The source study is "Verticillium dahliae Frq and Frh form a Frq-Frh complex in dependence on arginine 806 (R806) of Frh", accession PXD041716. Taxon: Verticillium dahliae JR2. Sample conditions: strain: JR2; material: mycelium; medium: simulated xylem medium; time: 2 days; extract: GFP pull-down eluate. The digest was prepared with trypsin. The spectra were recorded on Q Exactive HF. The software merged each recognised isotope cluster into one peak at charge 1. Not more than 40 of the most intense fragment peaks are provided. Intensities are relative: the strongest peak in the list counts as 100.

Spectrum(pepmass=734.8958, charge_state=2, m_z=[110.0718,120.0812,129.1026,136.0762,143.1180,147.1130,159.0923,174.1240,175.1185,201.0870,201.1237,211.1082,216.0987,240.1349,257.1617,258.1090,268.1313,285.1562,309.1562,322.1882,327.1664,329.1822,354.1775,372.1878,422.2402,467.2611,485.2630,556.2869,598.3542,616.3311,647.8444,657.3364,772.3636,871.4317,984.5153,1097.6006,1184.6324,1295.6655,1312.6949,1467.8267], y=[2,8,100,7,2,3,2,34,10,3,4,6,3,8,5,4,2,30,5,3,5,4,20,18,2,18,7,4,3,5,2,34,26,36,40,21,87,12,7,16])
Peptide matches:
1. (cam)-VQSLLVDTAYFR, high, 85%
Modified residues: carbamidomethylation on the N-terminus
Calculated monoisotopic mass: 1467.7722 Da
Mass error: +3.3 ppm
Matched intensity: 83%
Bond coverage: 10 of 11
Peak identities: imm. F 120.0812, a1 129.1026, imm. Y 136.0762, y1 175.1185, internal SL 201.1237, internal QS 216.0987, a2 257.1617, b2-NH3 268.1313, b2 285.1562, y2 322.1882, internal QSL 329.1822, b3-H2O 354.1775, b3 372.1878, b4-H2O 467.2611, y4 556.2869, b5 598.3542, y11-H2O^2 647.8444, y5 657.3364, y6 772.3636, y7 871.4317, y8 984.5153, y9 1097.6006, y10 1184.6324, y11-NH3 1295.6655, y11 1312.6949